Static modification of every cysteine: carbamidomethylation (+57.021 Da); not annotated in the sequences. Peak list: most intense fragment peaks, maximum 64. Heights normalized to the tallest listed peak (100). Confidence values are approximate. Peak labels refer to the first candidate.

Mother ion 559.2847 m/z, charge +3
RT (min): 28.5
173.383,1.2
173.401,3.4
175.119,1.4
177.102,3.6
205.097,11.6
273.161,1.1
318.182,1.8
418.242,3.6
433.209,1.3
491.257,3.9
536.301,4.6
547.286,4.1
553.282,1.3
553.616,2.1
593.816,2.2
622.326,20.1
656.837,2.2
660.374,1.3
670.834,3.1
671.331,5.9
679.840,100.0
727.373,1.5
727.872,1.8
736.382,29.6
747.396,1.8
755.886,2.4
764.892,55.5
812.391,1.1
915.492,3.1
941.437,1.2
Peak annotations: 679.840 [y13²⁺]; 764.892 [y15²⁺]; 736.382 [y14²⁺]; 622.326 [y12²⁺]; 205.097 [b2]; 671.331 [y13-NH3²⁺]; 536.301 [y10²⁺]; 547.286 [y5]; 491.257 [y14³⁺]; 418.242 [y4]; 177.102 [a2]; 915.492 [y9]; 670.834 [y13-H2O²⁺]; 755.886 [y15-H2O²⁺]; 593.816 [y11²⁺]; 553.616 [p-NH3³⁺]; 318.182 [b3]; 747.396 [y7]; 727.872 [y14-NH3²⁺]; 727.373 [y14-H2O²⁺]; 175.119 [y1]; 553.282 [p-H2O³⁺]; 433.209 [b4]; 660.374 [y6]
Proposed peptide: FGLN[Deamidated]GDRPASLEATAR (confident)
Mods: deamidation on N4; Chemical formula: C71H114N22O25; Calculated mass: 1674.8325 Da; Error: -0.2 ppm; Matched intensity: 96%; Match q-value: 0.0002; Source protein: RNA polymerase sigma factor SigA (sigA, A0A0D8FTL8); Location: 257-272; Protein's organism: Ferrimicrobium acidiphilum; Precursor neutral mass: 1674.832 Da

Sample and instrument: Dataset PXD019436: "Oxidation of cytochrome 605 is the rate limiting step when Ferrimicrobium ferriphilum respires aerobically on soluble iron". The sample is from Ferrimicrobium acidiphilum DSM 19497. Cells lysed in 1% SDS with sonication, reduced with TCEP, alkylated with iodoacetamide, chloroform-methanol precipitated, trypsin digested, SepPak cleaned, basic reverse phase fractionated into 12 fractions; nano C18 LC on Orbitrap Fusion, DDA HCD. Recorded for this sample: run type: fraction series; strain: DSM 19497; material: cells; fraction: basic reverse phase fraction 07. Digestion of the proteins employed trypsin. Instrument and fragmentation method: Orbitrap Fusion, HCD.